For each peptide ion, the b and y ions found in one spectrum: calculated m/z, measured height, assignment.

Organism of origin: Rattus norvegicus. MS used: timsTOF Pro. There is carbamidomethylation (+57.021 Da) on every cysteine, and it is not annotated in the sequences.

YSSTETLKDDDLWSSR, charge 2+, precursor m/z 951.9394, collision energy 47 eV
(648.346 100) y5
(782.357 86) b7
(993.427 86) y8
(878.400 83) y7
(669.273 72) b6
(1335.654 45) y11
(1025.479 44) b9
(1255.532 35) b11
(1641.728 24) b14
(1121.522 23) y9
(349.183 22) y3
(1234.606 22) y10

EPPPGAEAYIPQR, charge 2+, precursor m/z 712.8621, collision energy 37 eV
(1198.621 100) y11
(676.378 82) y5
(513.314 60) y4
(400.230 57) y3
(1025.494 48) b10
(747.415 45) y6
(1101.569 43) y10
(876.457 42) y7
(1004.516 30) y9

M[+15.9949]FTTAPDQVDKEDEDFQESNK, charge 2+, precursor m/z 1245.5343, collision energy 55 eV
(348.188 100) y3
(908.382 94) b8
(605.289 93) y5
(752.357 75) y6
(1122.477 65) b10
(1240.496 63) y10
(1250.572 32) b11
(867.384 13) y7

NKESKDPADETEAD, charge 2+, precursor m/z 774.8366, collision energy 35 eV
(435.172 100) y4
(702.342 91) b6
(870.432 68) b8
(985.458 63) b9
(459.220 55) b4
(1215.549 44) b11
(1306.528 44) y12
(587.315 35) b5
(1114.501 31) b10
(1177.485 27) y11
(847.332 24) y8

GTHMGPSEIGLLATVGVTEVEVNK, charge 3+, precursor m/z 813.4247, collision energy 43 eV
(540.761 100) b11++
(974.515 77) y9
(489.267 57) y4
(427.176 46) b4
(1174.631 42) y11
(683.345 42) b14++
(917.494 42) y8
(360.224 36) y3
(1073.584 36) y10
(484.219 35) b10++
(818.425 34) y7
(597.303 32) b12++
(861.448 31) b18++
(459.251 29) y8++
(588.335 29) y5
(668.282 27) b7
(632.821 26) b13++
(1040.025 26) b21++
(1140.599 26) y22++
(1521.773 26) b16
(1264.635 24) b13
(717.378 23) y6
(967.430 22) b10
(975.504 22) b20++
(1080.514 21) b11
(1358.753 15) y13
(1245.668 13) y12
(484.197 10) b5
(797.325 9) b8
(1193.598 9) b12
(910.409 5) b9
(1365.683 4) b14

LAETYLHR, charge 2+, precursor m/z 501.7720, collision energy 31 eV
(818.416 100) y6
(689.373 65) y5
(425.262 42) y3
(588.325 36) y4
(889.453 35) y7
(312.178 21) y2
(578.282 17) b5
(691.366 10) b6
(314.171 8) b3
(415.219 8) b4
(828.425 5) b7

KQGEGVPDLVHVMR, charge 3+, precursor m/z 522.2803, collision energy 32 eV
(869.466 100) y7
(483.763 80) y8++
(641.355 60) y5
(500.246 59) b5
(599.315 56) b6
(754.439 45) y6
(406.201 39) b8++
(966.519 14) y8
(542.287 11) y4

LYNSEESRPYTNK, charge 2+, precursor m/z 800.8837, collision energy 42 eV
(277.155 100) b2
(607.272 65) b5
(736.315 58) b6
(1324.613 55) y11
(1123.538 50) y9
(1210.570 44) y10
(979.448 42) b8
(622.320 21) y5
(994.495 21) y8
(865.453 9) y7

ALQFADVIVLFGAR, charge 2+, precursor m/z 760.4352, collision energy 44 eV
(775.482 100) y7
(989.578 60) y9
(460.255 58) b4
(563.330 46) y5
(1060.615 39) y10
(874.551 39) y8
(646.320 33) b6
(1207.683 33) y11
(858.472 30) b8
(450.246 28) y4
(745.388 22) b7
(662.398 21) y6
(303.178 19) y3
(1335.742 17) y12